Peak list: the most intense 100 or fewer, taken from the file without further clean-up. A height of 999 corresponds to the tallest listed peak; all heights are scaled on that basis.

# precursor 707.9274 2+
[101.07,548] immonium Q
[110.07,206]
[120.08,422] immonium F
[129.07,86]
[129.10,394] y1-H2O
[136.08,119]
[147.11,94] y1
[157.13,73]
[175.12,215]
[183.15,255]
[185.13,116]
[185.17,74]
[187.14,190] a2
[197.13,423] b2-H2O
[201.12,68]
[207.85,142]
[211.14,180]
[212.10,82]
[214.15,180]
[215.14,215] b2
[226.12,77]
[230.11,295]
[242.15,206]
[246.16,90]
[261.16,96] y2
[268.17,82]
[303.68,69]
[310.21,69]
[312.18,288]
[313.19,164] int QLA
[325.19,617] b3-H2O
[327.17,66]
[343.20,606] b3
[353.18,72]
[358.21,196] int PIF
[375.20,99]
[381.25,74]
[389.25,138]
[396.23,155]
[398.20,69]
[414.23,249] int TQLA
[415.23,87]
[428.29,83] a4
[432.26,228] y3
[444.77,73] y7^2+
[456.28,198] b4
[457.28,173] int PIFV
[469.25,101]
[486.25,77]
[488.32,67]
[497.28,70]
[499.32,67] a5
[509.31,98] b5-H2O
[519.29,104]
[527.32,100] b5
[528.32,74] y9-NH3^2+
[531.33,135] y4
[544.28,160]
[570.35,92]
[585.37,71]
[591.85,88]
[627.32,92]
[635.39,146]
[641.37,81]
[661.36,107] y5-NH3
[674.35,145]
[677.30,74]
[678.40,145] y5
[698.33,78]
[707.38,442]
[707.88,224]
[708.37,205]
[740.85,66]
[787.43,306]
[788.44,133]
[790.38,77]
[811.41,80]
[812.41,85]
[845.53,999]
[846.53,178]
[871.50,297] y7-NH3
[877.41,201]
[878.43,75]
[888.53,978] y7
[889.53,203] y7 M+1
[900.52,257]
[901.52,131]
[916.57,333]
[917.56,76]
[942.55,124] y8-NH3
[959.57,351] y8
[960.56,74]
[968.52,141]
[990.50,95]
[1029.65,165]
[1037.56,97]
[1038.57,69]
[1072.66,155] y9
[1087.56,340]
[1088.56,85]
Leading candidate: LTQLAPIFVK[+43.0058]NK (90%)
Precursor mass error: +4.1 ppm; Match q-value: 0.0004; From protein: Glutathione S-transferase (sspA_2, A0A081V0P2); Location: 131-142; Precursor neutral mass: 1413.840 Da; Residues whose order the peaks leave open: L1-T2, P6-I7

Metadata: organism=Burkholderia sp. H5.7(2011). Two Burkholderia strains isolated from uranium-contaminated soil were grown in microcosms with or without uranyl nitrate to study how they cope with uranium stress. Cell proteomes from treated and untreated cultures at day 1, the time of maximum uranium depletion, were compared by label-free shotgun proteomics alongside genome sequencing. Sample details: strain: SRS-46; genome: SAMN08567954; material: cells; treatment: untreated (no uranium); dose: 0 µM uranium; time: 1 day; medium: 4 M medium with 0.04% yeast extract. Proteolytic enzyme: trypsin. Tandem mass spectra were obtained on Q Exactive.